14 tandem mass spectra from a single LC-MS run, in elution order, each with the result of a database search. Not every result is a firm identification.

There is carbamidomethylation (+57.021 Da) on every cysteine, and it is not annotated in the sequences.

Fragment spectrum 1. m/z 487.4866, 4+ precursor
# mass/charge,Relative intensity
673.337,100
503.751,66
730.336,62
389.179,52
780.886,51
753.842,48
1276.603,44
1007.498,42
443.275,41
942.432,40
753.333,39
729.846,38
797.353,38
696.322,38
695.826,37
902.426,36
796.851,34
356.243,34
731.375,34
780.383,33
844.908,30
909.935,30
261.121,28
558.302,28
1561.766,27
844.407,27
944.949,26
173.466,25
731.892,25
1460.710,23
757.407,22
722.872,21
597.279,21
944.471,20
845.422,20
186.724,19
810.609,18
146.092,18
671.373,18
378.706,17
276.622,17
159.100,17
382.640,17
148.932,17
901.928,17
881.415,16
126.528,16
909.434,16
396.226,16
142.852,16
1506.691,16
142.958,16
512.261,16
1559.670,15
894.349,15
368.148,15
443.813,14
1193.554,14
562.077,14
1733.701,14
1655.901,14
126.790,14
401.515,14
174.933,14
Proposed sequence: QDAGRQDPGSYTPDSKPK - confident
Monoisotopic mass: 1945.9130 Da
Annotated peaks: y6 at 671.37, z3 at 356.24, z4 at 443.28, z5 at 558.30, z7 2+ at 378.71, z9 2+ at 503.75, z14 2+ at 780.38, z16 2+ at 844.41, z17 2+ at 901.93, c1 at 146.09, c2 at 261.12, c4 at 389.18, c6 at 673.34, c9 at 942.43, c13 2+ at 695.83, c14 2+ at 753.33, c15 2+ at 796.85, c17 2+ at 909.43, z7+H at 757.41, z12+H at 1276.60, c13 2+ M+1 at 696.32, z14 2+ M+1 at 780.89, c15 2+ M+1 at 797.35, z16 2+ M+1 at 844.91, z17 2+ M+1 at 902.43, c17 2+ M+1 at 909.94

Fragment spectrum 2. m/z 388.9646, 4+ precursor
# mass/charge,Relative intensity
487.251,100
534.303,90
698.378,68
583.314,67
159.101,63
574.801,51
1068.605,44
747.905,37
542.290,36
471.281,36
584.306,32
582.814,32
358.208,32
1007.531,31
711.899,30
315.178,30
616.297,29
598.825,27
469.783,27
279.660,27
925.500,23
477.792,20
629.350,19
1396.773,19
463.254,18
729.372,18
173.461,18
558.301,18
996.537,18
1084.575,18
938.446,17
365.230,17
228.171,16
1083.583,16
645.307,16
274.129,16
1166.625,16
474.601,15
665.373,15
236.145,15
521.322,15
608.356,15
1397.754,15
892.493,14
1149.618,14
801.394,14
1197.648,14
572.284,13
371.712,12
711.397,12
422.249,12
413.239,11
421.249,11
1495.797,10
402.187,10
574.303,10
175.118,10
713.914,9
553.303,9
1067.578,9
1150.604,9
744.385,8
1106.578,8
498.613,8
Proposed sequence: DKPEEIVPASKPSR - confident
Monoisotopic mass: 1551.8257 Da
Annotated peaks: y1 at 175.12, z1 at 159.10, z4 at 471.28, z4 2+ at 236.15, z5 2+ at 279.66, z6 at 629.35, z6 2+ at 315.18, z8 2+ at 413.24, z9 2+ at 469.78, z10 2+ at 534.30, z11 2+ at 598.83, z13 2+ at 711.40, z13 3+ at 474.60, c3 at 358.21, c4 at 487.25, c5 at 616.30, c6 at 729.37, c8 at 925.50, c8 2+ at 463.25, c9 at 996.54, c10 2+ at 542.29, c13 2+ at 698.38, z10+H at 1068.61, z11+H at 1197.65

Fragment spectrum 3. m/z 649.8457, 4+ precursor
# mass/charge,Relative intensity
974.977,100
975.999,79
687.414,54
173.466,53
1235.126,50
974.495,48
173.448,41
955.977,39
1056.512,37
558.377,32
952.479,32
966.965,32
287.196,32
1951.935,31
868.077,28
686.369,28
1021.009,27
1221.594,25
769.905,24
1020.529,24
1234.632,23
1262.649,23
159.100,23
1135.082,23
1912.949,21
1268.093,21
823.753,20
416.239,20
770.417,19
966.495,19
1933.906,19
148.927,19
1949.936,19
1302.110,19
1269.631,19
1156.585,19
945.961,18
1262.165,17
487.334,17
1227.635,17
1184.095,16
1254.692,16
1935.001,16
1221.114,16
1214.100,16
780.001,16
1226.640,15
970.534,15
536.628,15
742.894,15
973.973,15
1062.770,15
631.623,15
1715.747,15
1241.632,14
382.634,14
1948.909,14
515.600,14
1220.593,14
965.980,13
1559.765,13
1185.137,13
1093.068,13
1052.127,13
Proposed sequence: LTVRAENPACPAVPSSAVTVSGERK - fairly confident
Monoisotopic mass: 2595.3439 Da
Annotated peaks: z2 at 287.20, z3 at 416.24, z14 2+ at 686.37, z19 2+ at 955.98, c4 at 487.33, c5 at 558.38, c6 at 687.41, c11 at 1226.64, c11 M+1 at 1227.64

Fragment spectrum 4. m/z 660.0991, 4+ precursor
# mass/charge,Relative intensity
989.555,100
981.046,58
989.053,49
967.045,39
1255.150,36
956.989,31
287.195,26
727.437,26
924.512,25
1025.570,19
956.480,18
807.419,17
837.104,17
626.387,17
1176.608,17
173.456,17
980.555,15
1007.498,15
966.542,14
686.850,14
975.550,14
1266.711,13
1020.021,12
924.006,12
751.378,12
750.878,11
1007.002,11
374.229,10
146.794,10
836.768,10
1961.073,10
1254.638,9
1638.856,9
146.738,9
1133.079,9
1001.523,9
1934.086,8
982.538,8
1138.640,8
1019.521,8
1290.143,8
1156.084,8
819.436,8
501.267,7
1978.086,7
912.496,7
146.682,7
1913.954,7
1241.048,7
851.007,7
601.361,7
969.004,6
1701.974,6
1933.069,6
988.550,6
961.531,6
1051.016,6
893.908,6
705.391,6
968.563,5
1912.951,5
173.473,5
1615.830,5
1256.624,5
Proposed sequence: LTPIPSTSPNLQAYHQGNTQVSRK - fairly confident
Monoisotopic mass: 2636.3671 Da
Annotated peaks: z2 at 287.20, z3 at 374.23, z5 at 601.36, z9 at 1001.52, z9 2+ at 501.27, z12 2+ at 686.85, z13 2+ at 750.88, z14 2+ at 807.42, z17 2+ at 956.48, z18 2+ at 1007.00, c6 at 626.39, c7 at 727.44, c10 at 1025.57, c11 at 1138.64, c12 at 1266.71, c15 2+ at 819.44, c18 2+ at 969.00, c19 2+ at 1019.52, c21 2+ at 1133.08, c22 2+ at 1176.61, c23 2+ at 1254.64, c23 3+ at 836.77, z13 2+ M+1 at 751.38, c23 3+ M+1 at 837.10, z17 2+ M+1 at 956.99, z18 2+ M+1 at 1007.50, c19 2+ M+1 at 1020.02

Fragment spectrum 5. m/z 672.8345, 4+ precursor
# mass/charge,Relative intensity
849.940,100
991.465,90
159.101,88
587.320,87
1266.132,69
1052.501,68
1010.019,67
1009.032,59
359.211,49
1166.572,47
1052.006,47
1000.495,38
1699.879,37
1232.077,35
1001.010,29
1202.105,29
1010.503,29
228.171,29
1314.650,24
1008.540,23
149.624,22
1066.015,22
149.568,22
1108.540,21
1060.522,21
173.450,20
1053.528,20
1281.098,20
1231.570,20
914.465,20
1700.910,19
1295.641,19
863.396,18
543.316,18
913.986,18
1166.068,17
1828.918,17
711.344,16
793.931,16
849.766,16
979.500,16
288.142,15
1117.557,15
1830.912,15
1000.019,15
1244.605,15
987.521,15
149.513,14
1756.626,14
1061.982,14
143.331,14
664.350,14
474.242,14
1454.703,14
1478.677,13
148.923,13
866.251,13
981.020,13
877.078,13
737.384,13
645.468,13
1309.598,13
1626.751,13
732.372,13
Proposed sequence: IPMDIM(+15.99)EQQPFLSDNKPLDRER - fairly confident
Monoisotopic mass: 2687.3047 Da
Annotated peaks: z1 at 159.10, z2 at 288.14, z12 2+ at 737.38, z14 2+ at 849.94, z17 2+ at 1052.01, z18 2+ at 1108.54, z19 2+ at 1166.07, z20 2+ at 1231.57, c2 at 228.17, c3 at 359.21, c4 at 474.24, c5 at 587.32, c7 at 863.40, c8 at 991.47, c18 2+ at 1066.02, c21 2+ at 1266.13, z14+H at 1699.88, z17 2+ M+1 at 1052.50, z20 2+ M+1 at 1232.08

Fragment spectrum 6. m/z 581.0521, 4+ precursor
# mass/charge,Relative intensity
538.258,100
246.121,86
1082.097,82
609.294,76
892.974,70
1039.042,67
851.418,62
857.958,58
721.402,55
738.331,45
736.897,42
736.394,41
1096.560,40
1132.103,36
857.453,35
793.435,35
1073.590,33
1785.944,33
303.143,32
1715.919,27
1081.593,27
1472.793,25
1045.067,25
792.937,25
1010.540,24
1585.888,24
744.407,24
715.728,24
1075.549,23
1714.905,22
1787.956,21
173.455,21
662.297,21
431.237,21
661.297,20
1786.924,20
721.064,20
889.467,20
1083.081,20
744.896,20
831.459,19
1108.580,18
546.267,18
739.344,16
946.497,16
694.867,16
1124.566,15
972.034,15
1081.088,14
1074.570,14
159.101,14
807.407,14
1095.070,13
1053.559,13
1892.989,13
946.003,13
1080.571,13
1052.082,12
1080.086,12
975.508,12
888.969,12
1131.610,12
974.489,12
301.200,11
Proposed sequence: GCFRAEIVPVTTTVLDDKGDK - confident
Monoisotopic mass: 2320.1733 Da
Annotated peaks: y8 at 889.47, z2 at 246.12, z3 at 303.14, z4 at 431.24, z5 at 546.27, z6 at 661.30, z9 at 974.49, z10 at 1075.55, z14 2+ at 736.39, z15 2+ at 792.94, z16 2+ at 857.45, z17 2+ at 892.97, z20 2+ at 1124.57, c4 at 538.26, c5 at 609.29, c6 at 738.33, c7 at 851.42, c15 2+ at 831.46, c16 2+ at 888.97, c17 2+ at 946.50, c18 2+ at 1010.54, c19 2+ at 1039.04, c20 2+ at 1096.56, z6+H at 662.30, z9+H at 975.51, z14+H at 1472.79, z16+H at 1714.91, z17+H at 1785.94, z14 2+ M+1 at 736.90, z15 2+ M+1 at 793.44, z16 2+ M+1 at 857.96, z16+H M+1 at 1715.92

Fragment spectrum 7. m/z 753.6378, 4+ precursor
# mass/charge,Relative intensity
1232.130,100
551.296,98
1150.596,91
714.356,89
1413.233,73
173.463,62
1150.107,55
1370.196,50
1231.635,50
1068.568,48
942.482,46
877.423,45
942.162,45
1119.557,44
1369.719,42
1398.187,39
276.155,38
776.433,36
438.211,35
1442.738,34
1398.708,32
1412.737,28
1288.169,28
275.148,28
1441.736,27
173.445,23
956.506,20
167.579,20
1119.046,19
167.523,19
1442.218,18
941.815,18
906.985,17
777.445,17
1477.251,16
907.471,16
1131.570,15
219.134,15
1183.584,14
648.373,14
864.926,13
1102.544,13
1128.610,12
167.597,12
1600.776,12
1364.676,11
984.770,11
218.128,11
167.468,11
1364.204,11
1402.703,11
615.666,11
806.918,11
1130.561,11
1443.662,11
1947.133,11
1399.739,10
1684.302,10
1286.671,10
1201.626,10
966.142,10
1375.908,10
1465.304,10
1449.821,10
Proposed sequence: TAIPFTQEPQRDKPANVQPYYLYGSK - fairly confident
Monoisotopic mass: 3010.5189 Da
Annotated peaks: y12 at 1402.70, z2 at 218.13, z3 at 275.15, z4 at 438.21, z5 at 551.30, z5 2+ at 276.16, z6 at 714.36, z7 at 877.42, z9 at 1102.54, z19 2+ at 1119.05, z24 3+ at 941.82, c6 at 648.37, c7 at 776.43, c11 at 1286.67, c19 2+ at 1068.57, c20 2+ at 1150.11, c21 2+ at 1231.64, c22 2+ at 1288.17, c23 2+ at 1369.72, c24 2+ at 1398.19, c25 2+ at 1441.74, z2+H at 219.13, z19 2+ M+1 at 1119.56, c21 2+ M+1 at 1232.13

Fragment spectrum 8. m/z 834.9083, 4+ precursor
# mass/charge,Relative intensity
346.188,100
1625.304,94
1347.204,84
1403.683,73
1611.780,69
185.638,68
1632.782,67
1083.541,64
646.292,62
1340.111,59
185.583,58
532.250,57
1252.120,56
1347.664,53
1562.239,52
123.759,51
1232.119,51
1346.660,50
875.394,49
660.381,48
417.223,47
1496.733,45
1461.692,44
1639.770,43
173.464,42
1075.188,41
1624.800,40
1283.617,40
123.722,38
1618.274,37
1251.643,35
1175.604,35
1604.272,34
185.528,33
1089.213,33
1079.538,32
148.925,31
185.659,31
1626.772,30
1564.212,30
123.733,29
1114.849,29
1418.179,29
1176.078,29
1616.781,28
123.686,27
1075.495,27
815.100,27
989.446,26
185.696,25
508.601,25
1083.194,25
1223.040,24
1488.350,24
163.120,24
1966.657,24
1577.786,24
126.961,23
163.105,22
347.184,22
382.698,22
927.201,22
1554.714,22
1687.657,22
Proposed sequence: VVNSSRLEHVLPNPQLLCCDNTQNDANTK - fairly confident
Monoisotopic mass: 3335.5987 Da
Annotated peaks: z3 at 346.19, z4 at 417.22, z5 at 532.25, z6 at 646.29, z8 at 875.39, z9 at 989.45, c6 at 660.38, c21 2+ at 1232.12, c23 2+ at 1346.66, c24 2+ at 1403.68, c26 2+ at 1496.73, c28 2+ at 1604.27

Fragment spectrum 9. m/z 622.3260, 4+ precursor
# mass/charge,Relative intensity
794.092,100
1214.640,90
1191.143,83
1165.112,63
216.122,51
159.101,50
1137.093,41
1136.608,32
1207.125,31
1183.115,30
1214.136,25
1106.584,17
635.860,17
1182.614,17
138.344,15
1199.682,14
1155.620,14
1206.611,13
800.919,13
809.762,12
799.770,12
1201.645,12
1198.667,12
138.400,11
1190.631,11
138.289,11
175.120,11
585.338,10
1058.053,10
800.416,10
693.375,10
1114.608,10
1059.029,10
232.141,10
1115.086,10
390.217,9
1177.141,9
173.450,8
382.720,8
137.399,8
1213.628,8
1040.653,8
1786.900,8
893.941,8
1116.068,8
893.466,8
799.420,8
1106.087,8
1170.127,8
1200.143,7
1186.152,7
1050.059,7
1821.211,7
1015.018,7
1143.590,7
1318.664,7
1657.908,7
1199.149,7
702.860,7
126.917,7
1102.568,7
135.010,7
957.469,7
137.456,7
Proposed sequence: CVIALQEGDVDTLDRTAGAIRGR - confident
Monoisotopic mass: 2485.2707 Da
Annotated peaks: y1 at 175.12, y2 at 232.14, z1 at 159.10, z2 at 216.12, z11 2+ at 585.34, z12 2+ at 635.86, z13 2+ at 693.38, z15 2+ at 800.42, z17 2+ at 893.47, z18 2+ at 957.47, z21 2+ at 1106.09, z22 2+ at 1155.62, c3 at 390.22, c10 at 1102.57, c21 2+ at 1136.61, c22 2+ at 1165.11, z17+H at 1786.90, z15 2+ M+1 at 800.92, z21 2+ M+1 at 1106.58

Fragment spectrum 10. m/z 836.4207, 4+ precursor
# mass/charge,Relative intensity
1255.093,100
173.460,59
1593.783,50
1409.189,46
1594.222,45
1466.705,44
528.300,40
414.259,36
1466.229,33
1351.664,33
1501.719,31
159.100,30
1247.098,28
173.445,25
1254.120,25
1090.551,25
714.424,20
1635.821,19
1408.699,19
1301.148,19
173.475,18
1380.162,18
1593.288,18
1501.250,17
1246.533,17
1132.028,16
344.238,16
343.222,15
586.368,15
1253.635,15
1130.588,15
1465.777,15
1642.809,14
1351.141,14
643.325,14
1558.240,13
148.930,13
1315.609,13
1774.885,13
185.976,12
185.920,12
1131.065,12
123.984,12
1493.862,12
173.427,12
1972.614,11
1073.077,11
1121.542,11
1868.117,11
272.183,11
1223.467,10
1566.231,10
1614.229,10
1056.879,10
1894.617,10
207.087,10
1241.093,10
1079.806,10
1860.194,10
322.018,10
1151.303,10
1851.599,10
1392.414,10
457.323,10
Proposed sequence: GRILEGAIPGTFVTRAEATDADDPETDNAALR - fairly confident
Monoisotopic mass: 3341.6488 Da
Annotated peaks: z1 at 159.10, z2 at 272.18, z3 at 343.22, z4 at 414.26, z5 at 528.30, z6 at 643.33, z25 2+ at 1315.61, z26 2+ at 1351.14, z31 3+ at 1090.55, c3 at 344.24, c4 at 457.32, c5 at 586.37, c7 at 714.42, c27 2+ at 1408.70, c29 2+ at 1501.25, c31 2+ at 1593.29, c31 2+ M+1 at 1593.78

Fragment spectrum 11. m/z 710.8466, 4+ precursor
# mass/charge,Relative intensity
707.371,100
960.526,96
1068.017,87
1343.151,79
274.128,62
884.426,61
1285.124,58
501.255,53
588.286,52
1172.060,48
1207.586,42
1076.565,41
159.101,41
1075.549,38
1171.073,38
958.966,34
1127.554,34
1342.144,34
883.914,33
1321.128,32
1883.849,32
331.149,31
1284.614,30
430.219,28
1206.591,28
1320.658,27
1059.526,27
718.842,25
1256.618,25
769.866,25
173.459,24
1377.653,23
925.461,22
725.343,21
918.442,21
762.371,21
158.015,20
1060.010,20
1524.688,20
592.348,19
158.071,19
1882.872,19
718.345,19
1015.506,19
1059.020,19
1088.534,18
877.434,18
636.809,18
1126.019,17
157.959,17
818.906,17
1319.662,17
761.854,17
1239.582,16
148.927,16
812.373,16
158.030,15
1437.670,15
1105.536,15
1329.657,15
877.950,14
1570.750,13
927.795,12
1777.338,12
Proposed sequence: AIYNIDRPDMISYSPYISHSAVGDR - confident
Monoisotopic mass: 2839.3599 Da
Annotated peaks: z1 at 159.10, z2 at 274.13, z3 at 331.15, z4 at 430.22, z5 at 501.26, z6 at 588.29, z7 at 725.34, z8 at 812.37, z9 at 925.46, z10 at 1088.53, z12 2+ at 636.81, z13 2+ at 718.35, z14 2+ at 761.85, z16 2+ at 883.91, z19 2+ at 1068.02, z24 3+ at 918.44, c5 at 592.35, c6 at 707.37, c8 at 960.53, c9 at 1075.55, c10 at 1206.59, c11 at 1319.66, c15 2+ at 877.43, c16 2+ at 958.97, c17 2+ at 1015.51, c18 2+ at 1059.02, c19 2+ at 1127.55, c20 2+ at 1171.07, c23 2+ at 1284.61, c24 2+ at 1342.14, z17+H at 1882.87, z13 2+ M+1 at 718.84, c18 2+ M+1 at 1059.53, c23 2+ M+1 at 1285.12

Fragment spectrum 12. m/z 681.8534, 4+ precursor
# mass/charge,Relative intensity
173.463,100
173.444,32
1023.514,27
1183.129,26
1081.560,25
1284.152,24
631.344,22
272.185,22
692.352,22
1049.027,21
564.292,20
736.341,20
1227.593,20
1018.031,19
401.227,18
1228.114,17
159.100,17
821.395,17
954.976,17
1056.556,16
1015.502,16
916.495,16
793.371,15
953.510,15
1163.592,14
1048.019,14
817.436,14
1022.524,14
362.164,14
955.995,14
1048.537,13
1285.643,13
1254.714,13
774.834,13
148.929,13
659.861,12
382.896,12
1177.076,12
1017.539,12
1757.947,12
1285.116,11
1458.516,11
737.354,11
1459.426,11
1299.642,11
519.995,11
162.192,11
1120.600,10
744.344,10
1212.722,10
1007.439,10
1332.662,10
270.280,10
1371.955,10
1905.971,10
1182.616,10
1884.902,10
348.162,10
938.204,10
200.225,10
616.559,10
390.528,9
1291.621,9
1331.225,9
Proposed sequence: TNEGVLSVVKPLDYESREQYELR - confident
Monoisotopic mass: 2723.3766 Da
Annotated peaks: z1 at 159.10, z2 at 272.19, z3 at 401.23, z4 at 564.29, z5 at 692.35, z6 at 821.40, z11 2+ at 736.34, z15 2+ at 954.98, z17 2+ at 1048.02, z20 2+ at 1182.62, c3 at 362.16, c6 at 631.34, c8 at 817.44, c9 at 916.50, c18 2+ at 1017.54, c19 2+ at 1081.56, c21 2+ at 1227.59, c22 2+ at 1284.15

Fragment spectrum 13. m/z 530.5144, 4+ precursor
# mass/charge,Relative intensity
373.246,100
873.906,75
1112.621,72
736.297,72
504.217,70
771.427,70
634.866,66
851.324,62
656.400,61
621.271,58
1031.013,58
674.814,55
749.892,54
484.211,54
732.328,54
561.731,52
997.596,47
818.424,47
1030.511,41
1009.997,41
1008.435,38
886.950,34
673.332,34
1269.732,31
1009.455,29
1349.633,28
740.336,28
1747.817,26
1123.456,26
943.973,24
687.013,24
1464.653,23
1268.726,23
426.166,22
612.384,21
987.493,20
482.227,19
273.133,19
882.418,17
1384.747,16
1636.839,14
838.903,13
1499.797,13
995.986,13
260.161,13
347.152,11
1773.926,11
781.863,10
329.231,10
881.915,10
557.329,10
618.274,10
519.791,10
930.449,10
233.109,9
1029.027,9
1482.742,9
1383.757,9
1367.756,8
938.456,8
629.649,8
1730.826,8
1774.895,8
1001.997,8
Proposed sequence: STFEEEGREVADITHALSK - tentative
Annotated peaks: z10 2+ at 519.79, c4 at 482.23

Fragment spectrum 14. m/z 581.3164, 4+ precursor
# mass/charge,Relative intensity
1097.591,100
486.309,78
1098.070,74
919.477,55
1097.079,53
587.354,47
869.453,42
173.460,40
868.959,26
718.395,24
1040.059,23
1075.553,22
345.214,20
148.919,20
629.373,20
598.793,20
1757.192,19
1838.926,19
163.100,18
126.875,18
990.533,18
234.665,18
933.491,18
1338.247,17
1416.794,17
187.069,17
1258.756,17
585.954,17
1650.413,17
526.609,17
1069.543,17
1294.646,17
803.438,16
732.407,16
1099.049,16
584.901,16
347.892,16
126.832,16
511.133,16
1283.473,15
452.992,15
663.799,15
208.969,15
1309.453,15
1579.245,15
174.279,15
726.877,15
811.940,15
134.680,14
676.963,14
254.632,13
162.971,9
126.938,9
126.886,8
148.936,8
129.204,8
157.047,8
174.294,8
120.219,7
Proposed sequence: LDVNKMDPHENILLSTLEIK - fairly confident
Monoisotopic mass: 2321.2301 Da
Annotated peaks: z4 at 486.31, z14 2+ at 803.44, c3 at 345.21, c5 at 587.35, c6 at 718.40, c10 2+ at 598.79, c15 2+ at 868.96, c16 2+ at 919.48, c19 2+ at 1097.08, c15 2+ M+1 at 869.45, c19 2+ M+1 at 1097.59

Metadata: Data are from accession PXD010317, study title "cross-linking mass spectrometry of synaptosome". The material is from Mus musculus. Cross-linking mass spectrometry with the MS-cleavable cross-linker DSSO was used to map protein-protein interactions and complex architecture in synaptosome and microsome fractions from mouse hippocampus and cerebellum. Each preparation was fractionated by strong cation exchange and the later, higher-charged fractions were analysed by LC-MS. The sample: run type: fraction series; strain: C57BL/6; material: cerebellum; extract: synaptosome fraction; treatment: DSSO cross-linking; fraction: SCX fraction 17. Protein cleavage by trypsin. Instrument: LTQ Orbitrap Elite; fragmentation: ETD.